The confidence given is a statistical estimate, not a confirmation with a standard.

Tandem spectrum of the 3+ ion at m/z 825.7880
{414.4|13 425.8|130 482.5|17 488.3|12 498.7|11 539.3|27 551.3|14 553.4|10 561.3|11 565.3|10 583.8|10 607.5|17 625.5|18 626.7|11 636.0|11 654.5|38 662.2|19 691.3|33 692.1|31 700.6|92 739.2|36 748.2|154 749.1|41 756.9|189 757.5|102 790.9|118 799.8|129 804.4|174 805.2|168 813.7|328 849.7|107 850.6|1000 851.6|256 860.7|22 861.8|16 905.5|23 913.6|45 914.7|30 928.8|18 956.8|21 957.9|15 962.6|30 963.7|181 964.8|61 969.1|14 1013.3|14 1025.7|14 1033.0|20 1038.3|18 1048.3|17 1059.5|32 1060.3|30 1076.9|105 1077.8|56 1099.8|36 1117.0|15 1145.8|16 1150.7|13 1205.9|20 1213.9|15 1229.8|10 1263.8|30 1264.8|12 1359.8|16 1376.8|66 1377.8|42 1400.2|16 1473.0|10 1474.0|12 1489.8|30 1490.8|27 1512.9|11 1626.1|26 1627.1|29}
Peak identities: 654.5 is y6, 850.6 is y8, 425.8 is y8++, 963.7 is y9, 1076.9 is y10, 1376.8 is y13, 913.6 is b8, 1099.8 is b10, 700.6 is b13++, 1512.9 is b14, 756.9 is b14++, 1626.1 is b15, 813.7 is b15++, 691.3 is b13-H2O++, 748.2 is b14-H2O++, 804.4 is b15-H2O++, 851.6 is y8 M+1, 914.7 is b8 M+1, 964.8 is y9 M+1, 1077.8 is y10 M+1, 1377.8 is y13 M+1, 1627.1 is b15 M+1
Sequence: K(+8)IGMTQVFGENGELIPVTVVEAK(+8) - secure
Error: -0.2 ppm; Explained intensity: 67%; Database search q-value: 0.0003; From protein: Large ribosomal subunit protein uL3 (rplC, A6QJ92); Protein positions: 9-31; Taxon: Staphylococcus aureus; Measured neutral mass: 2474.342 Da; Residues the ladder does not order: K1-F8, G9-E10, N11-E13, P16-V17, T18-K23

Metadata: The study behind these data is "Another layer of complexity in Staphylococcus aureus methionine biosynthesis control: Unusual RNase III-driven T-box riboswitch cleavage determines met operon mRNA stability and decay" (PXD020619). Sampled organism(s): Staphylococcus aureus subsp. aureus str. Newman. Sample conditions: strain: Newman; material: cells; medium: chemically defined medium without methionine; treatment: methionine addition after methionine deprivation; dose: 10 mM methionine. Proteolysis: trypsin. Fragments were measured at unit resolution, so match them within 0.5 m/z.